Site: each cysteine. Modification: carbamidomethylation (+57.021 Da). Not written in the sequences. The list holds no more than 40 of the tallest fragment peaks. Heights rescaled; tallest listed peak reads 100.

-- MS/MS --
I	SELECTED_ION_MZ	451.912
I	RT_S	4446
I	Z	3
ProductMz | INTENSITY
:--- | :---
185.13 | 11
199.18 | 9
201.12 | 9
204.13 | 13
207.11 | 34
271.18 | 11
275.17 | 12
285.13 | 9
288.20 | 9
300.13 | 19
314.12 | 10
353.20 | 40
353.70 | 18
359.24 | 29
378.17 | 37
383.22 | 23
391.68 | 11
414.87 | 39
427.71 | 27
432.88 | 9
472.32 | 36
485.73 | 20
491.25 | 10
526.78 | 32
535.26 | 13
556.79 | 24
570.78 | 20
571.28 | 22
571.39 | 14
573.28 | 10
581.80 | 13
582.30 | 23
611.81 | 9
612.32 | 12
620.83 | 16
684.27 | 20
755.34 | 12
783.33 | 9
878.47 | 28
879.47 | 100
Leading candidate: LQAFEGVVIAIR with a calcium ion in place of two protons (+37.947 Da); the site is not settled (very likely, 90%)
Precursor neutral mass: 1352.714 Da
Peak assignments: {"y4": 472.32, "y3": 359.24, "y10 2+": 556.79, "b6": 684.27, "y11 2+": 620.83, "y5": 571.39, "y11-NH3 2+": 612.32, "a7": 755.34, "y2-NH3": 271.18, "y2": 288.20, "b7": 783.33, "y11-H2O 2+": 611.81}

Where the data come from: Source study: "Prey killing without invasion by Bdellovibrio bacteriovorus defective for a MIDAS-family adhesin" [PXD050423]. Urea denaturation, TCEP reduction, chloroacetamide alkylation, LysC and trypsin digestion, C18 stage-tip desalting; nanoLC (C18, 120 min gradient) on Q Exactive, DDA, HCD. The protease used was trypsin. Fragment spectra were generated by HCD and measured on Q Exactive.